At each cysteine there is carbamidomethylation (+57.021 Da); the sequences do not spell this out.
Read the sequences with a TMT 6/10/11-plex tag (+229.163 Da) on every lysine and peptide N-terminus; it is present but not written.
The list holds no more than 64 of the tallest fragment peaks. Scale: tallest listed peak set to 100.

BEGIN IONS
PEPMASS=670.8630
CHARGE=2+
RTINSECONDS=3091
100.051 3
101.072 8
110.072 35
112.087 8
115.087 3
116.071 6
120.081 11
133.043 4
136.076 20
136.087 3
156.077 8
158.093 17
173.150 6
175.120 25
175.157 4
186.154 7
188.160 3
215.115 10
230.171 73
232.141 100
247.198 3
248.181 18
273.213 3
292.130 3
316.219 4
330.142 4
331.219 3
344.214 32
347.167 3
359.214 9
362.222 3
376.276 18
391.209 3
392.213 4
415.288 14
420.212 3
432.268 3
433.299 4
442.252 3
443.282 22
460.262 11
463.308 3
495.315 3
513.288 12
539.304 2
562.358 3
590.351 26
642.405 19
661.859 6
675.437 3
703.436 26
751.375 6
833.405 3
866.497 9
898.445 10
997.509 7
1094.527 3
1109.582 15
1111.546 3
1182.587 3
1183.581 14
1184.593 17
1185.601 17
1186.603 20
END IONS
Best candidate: NVFLYQDGR
Probability: 0.99
Calculated monoisotopic mass: 1339.7087 Da; Precursor mass error: +2.0 ppm; Explained intensity: 62%; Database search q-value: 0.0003; Protein: Butyrophilin-like protein 2 (LOC102078149, A0A669BNT2); Species: Oreochromis niloticus; Measured neutral mass: 1339.711 Da; Order not shown by the fragments: none
Assignments: immonium Q 101.07 | immonium R-NH3 112.09 | immonium F 120.08 | immonium Y 136.08 | y1-NH3 158.09 | y1 175.12 | y2-NH3 215.12 | tag ion 230.17 | y2 232.14 | internal YQ 292.13 | a1 316.22 | y3-NH3 330.14 | b1 344.21 | y3 347.17 | a2 415.29 | b2 443.28 | a3 562.36 | b3 590.35 | precursor-H2O^2 661.86 | a4 675.44 | b4 703.44 | y6 751.38 | b5 866.50 | y7 898.45 | y8 997.51 | b7 1109.58

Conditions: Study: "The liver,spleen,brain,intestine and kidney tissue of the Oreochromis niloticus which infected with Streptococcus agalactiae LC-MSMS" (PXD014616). Organism: Oreochromis niloticus niloticus. Digestion: trypsin. MS instrument: Q Exactive | fragmentation: HCD.